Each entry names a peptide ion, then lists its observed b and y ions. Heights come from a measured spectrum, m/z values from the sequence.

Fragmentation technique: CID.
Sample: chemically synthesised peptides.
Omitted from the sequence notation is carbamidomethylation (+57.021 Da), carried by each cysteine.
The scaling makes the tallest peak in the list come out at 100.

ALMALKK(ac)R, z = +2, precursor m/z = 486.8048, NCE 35
{175.119, 7} y1
{185.128, 10} b2
{293.705, 5} y4 2+
{314.696, 1} b6 2+
{316.169, 20} b3
{329.224, 11} y5 2+
{345.224, 23} y2
{387.206, 19} b4
{394.744, 100} y6 2+
{451.286, 16} y7 2+
{473.319, 42} y3
{500.290, 5} b5
{586.404, 41} y4
{628.385, 1} b6
{657.441, 48} y5
{788.481, 33} y6
{798.491, 4} b7

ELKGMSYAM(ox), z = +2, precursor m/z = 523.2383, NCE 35
{166.053, 57} y1
{237.090, 79} y2
{243.134, 5} b2
{371.229, 4} b3
{400.154, 58} y3
{402.175, 9} y7 2+
{428.250, 2} b4
{440.715, 4} b8 2+
{458.717, 4} y8 2+
{487.186, 100} y4
{559.291, 29} b5
{618.226, 5} y5
{646.323, 9} b6
{675.248, 24} y6
{803.343, 32} y7
{809.386, 15} b7
{880.423, 38} b8

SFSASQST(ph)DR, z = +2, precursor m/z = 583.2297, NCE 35
{175.119, 5} y1
{235.108, 42} b2
{290.146, 13} y2
{322.140, 21} b3
{387.145, 10} y6 2+
{393.177, 11} b4
{422.663, 3} y7 2+
{466.179, 69} y8 2+
{471.160, 17} y3
{480.209, 9} b5
{539.714, 10} y9 2+
{558.192, 59} y4
{608.267, 15} b6
{686.250, 12} y5
{695.299, 11} b7
{773.283, 96} y6
{844.320, 36} y7
{876.313, 3} b8
{931.352, 100} y8
{991.340, 7} b9

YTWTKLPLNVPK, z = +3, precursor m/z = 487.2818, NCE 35
{244.166, 2} y2
{265.118, 16} b2
{334.211, 9} y6 2+
{390.753, 3} y7 2+
{397.216, 5} b6 2+
{451.198, 1} b3
{454.800, 6} y8 2+
{457.277, 4} y4
{502.284, 3} b8 2+
{505.324, 7} y9 2+
{552.245, 1} b4
{570.361, 2} y5
{598.364, 100} y10 2+
{648.887, 14} y11 2+
{657.366, 2} b11 2+
{667.414, 10} y6
{680.340, 2} b5
{793.424, 2} b6

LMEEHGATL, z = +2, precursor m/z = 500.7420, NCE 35
{233.150, 31} y2
{245.132, 25} b2
{361.208, 2} y4
{374.174, 5} b3
{378.680, 3} y7 2+
{384.671, 2} b7 2+
{435.195, 41} b8 2+
{444.200, 14} y8 2+
{627.310, 9} y6
{640.276, 8} b5
{697.297, 2} b6
{756.352, 100} y7
{768.334, 61} b7
{869.382, 43} b8
{887.393, 16} y8